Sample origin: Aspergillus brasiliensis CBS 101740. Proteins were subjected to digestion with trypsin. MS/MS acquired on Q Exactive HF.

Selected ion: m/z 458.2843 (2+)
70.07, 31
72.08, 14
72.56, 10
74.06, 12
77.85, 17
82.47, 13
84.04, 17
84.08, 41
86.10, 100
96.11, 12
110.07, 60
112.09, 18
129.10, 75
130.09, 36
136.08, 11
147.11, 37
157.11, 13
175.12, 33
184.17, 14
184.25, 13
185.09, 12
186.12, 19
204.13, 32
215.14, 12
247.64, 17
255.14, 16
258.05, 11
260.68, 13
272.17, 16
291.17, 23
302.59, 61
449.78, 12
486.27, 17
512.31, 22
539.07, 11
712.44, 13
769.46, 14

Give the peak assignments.
147.11 y1 +K | 204.13 y2 +G | 291.17 y3 +S | 512.31 b4 | 712.44 b6 +IS | 769.46 b7 +G | 129.10 y1-H2O | 130.09 y1-NH3 | 186.12 y2-H2O | 449.78 precursor-NH3++ | 84.04 E-H2O immonium | 84.08 K-NH3 immonium | 86.10 L/I immonium | 112.09 R-NH3 immonium

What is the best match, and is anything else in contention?
RIELISGK
Confidence in the match: probable

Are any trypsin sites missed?
The enzyme failed to cut after R1, giving a count of 1.